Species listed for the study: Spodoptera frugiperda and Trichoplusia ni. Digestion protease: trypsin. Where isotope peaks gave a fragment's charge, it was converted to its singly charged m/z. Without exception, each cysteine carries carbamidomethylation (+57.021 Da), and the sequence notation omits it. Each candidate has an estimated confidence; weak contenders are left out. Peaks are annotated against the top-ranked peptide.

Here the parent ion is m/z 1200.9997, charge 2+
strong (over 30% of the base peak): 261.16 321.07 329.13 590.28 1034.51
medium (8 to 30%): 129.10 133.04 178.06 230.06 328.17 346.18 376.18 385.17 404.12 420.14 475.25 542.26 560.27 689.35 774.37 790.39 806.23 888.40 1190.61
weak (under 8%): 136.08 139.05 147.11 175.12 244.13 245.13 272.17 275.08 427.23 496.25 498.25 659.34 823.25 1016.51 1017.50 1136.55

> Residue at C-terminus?
Lysine, symbol K.

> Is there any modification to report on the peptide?
Negative.

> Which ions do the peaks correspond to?
147.11 is y1, 261.16 is y2, 376.18 is y3, 475.25 is y4, 590.28 is y5, 689.35 is y6, 790.39 is y7, 1034.51 is y9, 1190.61 is y11, 321.07 is b2, 420.14 is b3, 823.25 is b6, 129.10 is y1-H2O, 244.13 is y2-NH3, 1016.51 is y9-H2O, 806.23 is b6-NH3, 133.04 is a1, 245.13 is internal PF, 275.08 is internal CN, 328.17 is internal PFT-H2O, 346.18 is internal PFT, 404.12 is internal CNE, 560.27 is internal PFTVD, 659.34 is internal PFTVDV

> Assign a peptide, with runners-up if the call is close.
CCVCNECLDGVPFTVDVDNK (confident)

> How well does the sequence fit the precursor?
m/z calculated: 1201.0000. Resulting error: -0.2 ppm.

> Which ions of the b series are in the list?
b2, b3 and b6.

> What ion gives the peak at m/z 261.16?
Identity of m/z 261.16: y2 - the last 2 residues (NK), charge 1+.